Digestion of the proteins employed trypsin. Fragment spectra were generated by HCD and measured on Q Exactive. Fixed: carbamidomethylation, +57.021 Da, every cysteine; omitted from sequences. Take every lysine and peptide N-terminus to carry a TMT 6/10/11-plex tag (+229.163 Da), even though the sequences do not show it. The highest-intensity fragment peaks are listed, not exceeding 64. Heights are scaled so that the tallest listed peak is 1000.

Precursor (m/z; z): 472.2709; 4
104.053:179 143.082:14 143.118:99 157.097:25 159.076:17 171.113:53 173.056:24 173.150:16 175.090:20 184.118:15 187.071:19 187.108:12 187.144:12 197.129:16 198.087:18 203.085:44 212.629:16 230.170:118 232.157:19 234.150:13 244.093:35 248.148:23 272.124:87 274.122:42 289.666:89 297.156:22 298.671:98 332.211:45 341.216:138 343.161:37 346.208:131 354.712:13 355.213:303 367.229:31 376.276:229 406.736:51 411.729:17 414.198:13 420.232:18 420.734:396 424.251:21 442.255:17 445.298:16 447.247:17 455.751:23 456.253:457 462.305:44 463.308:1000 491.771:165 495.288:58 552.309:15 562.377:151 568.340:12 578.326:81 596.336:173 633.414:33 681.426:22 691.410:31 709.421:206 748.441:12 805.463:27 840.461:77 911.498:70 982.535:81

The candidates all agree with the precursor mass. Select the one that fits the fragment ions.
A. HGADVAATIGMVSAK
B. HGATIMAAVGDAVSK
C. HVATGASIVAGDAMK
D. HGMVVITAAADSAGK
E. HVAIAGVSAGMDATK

B, namely HGATIMAAVGDAVSK. Matches (b and y ions) = 8 for A, 23 for B, 4 for C, 5 for D and 3 for E.

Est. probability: 0.99
Explained peaks: y2 = 463.308, b7^2+ = 456.253, b6^2+ = 420.734, b5^2+ = 355.213, y1 = 376.276, b5 = 709.421, Imm-M = 104.053, b4 = 596.336, b8^2+ = 491.771, y3 = 562.377, b5-H2O^2+ = 346.208, whole tag = 230.170, internal AV-CO = 143.118, b4^2+ = 298.671, b4-H2O^2+ = 289.666, internal VGD = 272.124, b4-H2O = 578.326, b8 = 982.535, b6 = 840.461, b7 = 911.498, b3 = 495.288, internal AV = 171.113, internal MA = 203.085, internal MAA = 274.122, internal AVGD = 343.161, internal GDA = 244.093, y4 = 633.414, b5-H2O = 691.410, b1 = 367.229, y6 = 805.463, internal VG = 157.097, internal GD = 173.056, b3^2+ = 248.148, a5 = 681.426, b2 = 424.251, internal MA-CO = 175.090, y2^2+ = 232.157, internal DA = 187.071, internal DA-CO = 159.076, b6-H2O^2+ = 411.729, b7-H2O^2+ = 447.247, b2^2+ = 212.629, y2-H2O = 445.298, b1^2+ = 184.118, internal AA = 143.082, internal VS = 187.108, a4 = 568.340, y5 = 748.441